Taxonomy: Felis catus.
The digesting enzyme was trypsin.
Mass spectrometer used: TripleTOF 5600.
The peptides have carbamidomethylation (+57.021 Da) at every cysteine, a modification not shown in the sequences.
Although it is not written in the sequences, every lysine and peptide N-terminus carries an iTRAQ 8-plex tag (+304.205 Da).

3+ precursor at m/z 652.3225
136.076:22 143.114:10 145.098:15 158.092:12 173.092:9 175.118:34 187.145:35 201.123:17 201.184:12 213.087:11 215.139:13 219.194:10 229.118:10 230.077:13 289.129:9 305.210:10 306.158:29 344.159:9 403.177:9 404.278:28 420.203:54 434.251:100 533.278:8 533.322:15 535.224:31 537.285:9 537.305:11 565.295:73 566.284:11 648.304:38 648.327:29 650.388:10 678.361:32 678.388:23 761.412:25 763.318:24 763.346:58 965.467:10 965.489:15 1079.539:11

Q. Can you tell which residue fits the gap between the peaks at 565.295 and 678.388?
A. Measured gap 113.093 versus residue mass 113.084: a match to leucine or isoleucine (L/I).

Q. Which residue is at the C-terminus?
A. Arginine, written R.

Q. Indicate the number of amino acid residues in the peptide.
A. A total of 14 residues.

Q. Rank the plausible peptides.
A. EMLTADNLDIDNMR, 99%

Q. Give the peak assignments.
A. {"145.098": "TA-CO internal", "158.092": "y1-NH3", "173.092": "TA internal", "175.118": "y1", "187.145": "LT-CO internal", "201.123": "LD-CO internal", "215.139": "LT internal", "229.118": "LD internal", "230.077": "DN internal", "289.129": "y2-NH3", "305.210": "tag ion", "306.158": "y2", "403.177": "y3-NH3", "420.203": "y3", "434.251": "b1", "535.224": "y4", "537.305": "a2", "565.295": "b2", "648.304": "y5", "650.388": "a3", "678.388": "b3", "761.412": "b4-H2O", "763.346": "y6", "965.489": "b6", "1079.539": "b7"}